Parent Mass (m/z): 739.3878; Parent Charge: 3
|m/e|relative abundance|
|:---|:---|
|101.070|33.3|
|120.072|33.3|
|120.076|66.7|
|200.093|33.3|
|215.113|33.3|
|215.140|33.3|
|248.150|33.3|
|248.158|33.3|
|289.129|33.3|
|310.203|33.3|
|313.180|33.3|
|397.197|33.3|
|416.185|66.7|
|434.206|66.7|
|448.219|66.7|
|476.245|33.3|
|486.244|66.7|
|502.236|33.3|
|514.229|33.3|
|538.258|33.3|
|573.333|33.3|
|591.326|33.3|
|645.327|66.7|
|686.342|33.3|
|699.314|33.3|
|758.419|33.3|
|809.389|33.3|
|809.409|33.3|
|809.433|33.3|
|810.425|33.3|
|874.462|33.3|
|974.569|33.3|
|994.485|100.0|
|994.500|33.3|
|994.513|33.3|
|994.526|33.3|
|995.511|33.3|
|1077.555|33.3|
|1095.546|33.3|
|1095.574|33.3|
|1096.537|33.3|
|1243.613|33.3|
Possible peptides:
1. LTLNGYLAQFTGQSMETITK [high]
Bond coverage: 6 of 19
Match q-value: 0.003
Protein: ATP-dependent Clp protease proteolytic subunit (CHLRE_12g486100v5, A8IL21)
Protein's organism: Chlamydomonas reinhardtii
Precursor neutral mass: 2215.142 Da
Identified fragments: 101.070 imm. Q | 215.140 b2 | 248.158 y2 | 434.206 int QFTG | 448.219 int LNGY | 573.333 y5-H2O | 591.326 y5 | 645.327 b6-NH3 | 758.419 b7-NH3 | 809.409 y7 | 994.485 y9 | 1095.546 y10

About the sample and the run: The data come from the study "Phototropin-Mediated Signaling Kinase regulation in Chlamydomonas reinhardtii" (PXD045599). Sample source (organism): Chlamydomonas reinhardtii. Enzyme used for proteolysis: trypsin. Measurements were performed with TripleTOF 5600 as the instrument.